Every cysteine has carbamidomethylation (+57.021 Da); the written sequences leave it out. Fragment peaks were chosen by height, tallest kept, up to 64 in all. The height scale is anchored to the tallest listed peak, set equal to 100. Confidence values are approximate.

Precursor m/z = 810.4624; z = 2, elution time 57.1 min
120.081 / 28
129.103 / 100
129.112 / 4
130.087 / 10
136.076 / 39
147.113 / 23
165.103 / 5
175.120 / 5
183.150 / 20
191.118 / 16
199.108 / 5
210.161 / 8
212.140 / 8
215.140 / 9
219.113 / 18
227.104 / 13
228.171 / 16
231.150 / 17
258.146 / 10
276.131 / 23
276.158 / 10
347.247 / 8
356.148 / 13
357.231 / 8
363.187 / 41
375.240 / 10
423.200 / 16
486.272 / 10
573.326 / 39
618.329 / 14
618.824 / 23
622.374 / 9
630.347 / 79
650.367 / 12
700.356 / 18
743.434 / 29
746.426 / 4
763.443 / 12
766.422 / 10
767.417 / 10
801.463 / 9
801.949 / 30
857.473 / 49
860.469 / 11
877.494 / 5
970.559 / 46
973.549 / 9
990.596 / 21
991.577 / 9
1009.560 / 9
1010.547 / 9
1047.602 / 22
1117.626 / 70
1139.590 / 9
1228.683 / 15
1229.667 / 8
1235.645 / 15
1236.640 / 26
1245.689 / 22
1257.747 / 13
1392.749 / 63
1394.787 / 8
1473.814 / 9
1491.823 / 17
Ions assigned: y1 +K = 147.113 | y2 +E = 276.158 | y3 +S = 363.187 | y5 +PL = 573.326 | y6 +G = 630.347 | y7 +L = 743.434 | y8 +N = 857.473 | y9 +L = 970.559 | y10 +F = 1117.626 | y11 +Q = 1245.689 | y12 +F = 1392.749 | y13 +V = 1491.823 | b2 +KV = 228.171 | b3 +F = 375.240 | b5 +QF = 650.367 | b7 +LN = 877.494 | b9 +LG = 1047.602 | b11 +PL = 1257.747 | b13 +SE = 1473.814 | y1-H2O = 129.103 | y1-NH3 = 130.087 | y2-H2O = 258.146 | b2-H2O = 210.161 | b3-H2O = 357.231 | b4-NH3 = 486.272 | b7-NH3 = 860.469 | b8-NH3 = 973.549 | a3 = 347.247 | a5 = 622.374 | precursor-H2O(2+) = 801.463 | precursor-NH3(2+) = 801.949 | imm(F) = 120.081
Call: KVFQFLNLGPLSEK (prob. 0.99)
Mods: none | Elemental formula: C77H122N18O20 | Source protein: Carbohydrate sulfotransferase 15 (CHST15, Q7LFX5) | Position in protein: 491-504 | Organism: Homo sapiens | Neutral mass: 1618.910 Da | Order taken from the database: P10-L11

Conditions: Taxon: Homo sapiens. Fragment ions were generated by HCD.